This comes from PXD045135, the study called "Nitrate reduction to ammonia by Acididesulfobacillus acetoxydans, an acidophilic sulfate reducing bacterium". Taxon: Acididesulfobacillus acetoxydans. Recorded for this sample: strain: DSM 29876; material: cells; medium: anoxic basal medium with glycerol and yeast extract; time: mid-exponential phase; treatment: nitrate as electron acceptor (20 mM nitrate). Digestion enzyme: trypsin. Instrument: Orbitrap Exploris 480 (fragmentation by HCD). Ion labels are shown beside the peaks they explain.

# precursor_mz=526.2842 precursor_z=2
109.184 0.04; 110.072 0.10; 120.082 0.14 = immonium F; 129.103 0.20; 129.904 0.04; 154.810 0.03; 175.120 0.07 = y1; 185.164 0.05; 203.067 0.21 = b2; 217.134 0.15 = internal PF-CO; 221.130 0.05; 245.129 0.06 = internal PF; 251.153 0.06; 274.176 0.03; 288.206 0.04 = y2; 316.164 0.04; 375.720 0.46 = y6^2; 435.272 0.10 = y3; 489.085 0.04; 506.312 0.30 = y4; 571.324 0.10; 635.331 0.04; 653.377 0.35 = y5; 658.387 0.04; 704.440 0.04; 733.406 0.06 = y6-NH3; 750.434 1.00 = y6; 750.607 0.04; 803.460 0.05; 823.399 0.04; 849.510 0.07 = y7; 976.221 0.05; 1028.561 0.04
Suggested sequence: SDVPFAFLR, very strong
Elemental formula: C50H74N12O13; Theoretical neutral mass: 1050.5498 Da; Share of listed intensity explained: 73%; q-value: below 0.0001; Protein's organism: Acididesulfobacillus acetoxydans; Observed mass: 1050.554 Da